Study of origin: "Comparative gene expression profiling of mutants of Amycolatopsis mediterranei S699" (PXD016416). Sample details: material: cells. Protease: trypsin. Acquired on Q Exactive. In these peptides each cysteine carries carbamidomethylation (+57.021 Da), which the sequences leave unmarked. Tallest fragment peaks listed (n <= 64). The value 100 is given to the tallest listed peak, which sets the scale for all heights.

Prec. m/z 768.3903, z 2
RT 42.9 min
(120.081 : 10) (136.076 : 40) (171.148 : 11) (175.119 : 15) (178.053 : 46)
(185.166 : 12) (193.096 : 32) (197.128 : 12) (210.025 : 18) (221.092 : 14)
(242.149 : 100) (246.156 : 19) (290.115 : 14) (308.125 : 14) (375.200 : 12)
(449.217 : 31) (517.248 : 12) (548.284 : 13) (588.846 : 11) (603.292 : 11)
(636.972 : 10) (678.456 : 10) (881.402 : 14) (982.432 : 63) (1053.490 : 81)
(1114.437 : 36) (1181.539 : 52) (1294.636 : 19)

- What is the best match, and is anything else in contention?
  1) AAVLQATYDDLEAR (99%)

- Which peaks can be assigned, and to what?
  175.119 (y(1)), 246.156 (y(2)), 375.200 (y(3)), 881.402 (y(7)), 982.432 (y(8)), 1053.490 (y(9)), 1181.539 (y(10)), 1294.636 (y(11)), 242.149 (b(3)), 136.076 (immonium Y)

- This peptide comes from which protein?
  Poly(A) polymerase (RAM_47920, A0A9R0PDY3), residues 393 to 406.